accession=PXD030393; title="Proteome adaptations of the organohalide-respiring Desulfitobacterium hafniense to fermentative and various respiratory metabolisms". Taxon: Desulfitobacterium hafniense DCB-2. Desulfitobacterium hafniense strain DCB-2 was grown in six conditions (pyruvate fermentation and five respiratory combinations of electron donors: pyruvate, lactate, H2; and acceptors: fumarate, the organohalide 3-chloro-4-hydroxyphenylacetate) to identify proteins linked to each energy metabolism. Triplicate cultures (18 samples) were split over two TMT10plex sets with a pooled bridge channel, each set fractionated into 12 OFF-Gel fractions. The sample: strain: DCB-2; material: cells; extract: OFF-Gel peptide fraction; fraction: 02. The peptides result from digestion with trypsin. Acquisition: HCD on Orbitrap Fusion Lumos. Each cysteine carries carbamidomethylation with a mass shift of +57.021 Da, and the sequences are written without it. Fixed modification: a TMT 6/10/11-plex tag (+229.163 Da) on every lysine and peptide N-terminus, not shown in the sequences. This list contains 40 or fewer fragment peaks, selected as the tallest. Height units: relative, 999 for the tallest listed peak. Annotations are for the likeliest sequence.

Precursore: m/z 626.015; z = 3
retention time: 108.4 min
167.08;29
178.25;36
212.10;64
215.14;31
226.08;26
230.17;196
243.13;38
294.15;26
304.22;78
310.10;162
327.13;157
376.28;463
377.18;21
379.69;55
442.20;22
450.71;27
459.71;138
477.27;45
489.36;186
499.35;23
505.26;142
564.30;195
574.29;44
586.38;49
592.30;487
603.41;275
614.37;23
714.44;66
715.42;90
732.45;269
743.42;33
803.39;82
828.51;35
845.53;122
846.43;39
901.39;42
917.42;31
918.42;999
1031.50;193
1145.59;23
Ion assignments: 376.28 -> y(1); 489.36 -> y(2); 603.41 -> y(3); 732.45 -> y(4); 845.53 -> y(5); 505.26 -> b(2); 592.30 -> b(3); 803.39 -> b(5); 918.42 -> b(6); 1031.50 -> b(7); 586.38 -> y(3)-NH3; 714.44 -> y(4)-H2O; 715.42 -> y(4)-NH3; 828.51 -> y(5)-NH3; 574.29 -> b(3)-H2O; 901.39 -> b(6)-NH3; 477.27 -> a(2); 564.30 -> a(3); 212.10 -> internal-PN; 215.14 -> internal-LE-CO; 243.13 -> internal-LE; 327.13 -> internal-PND; 230.17 -> intact tag
Putative peptide: GW[Dioxidation]SPNDLLENLK (strong)
PTMs: dioxidation on W2
Calculated monoisotopic mass: 1875.0144 Da
Cleavages seen: 9 of 11
Protein's organism: Desulfitobacterium hafniense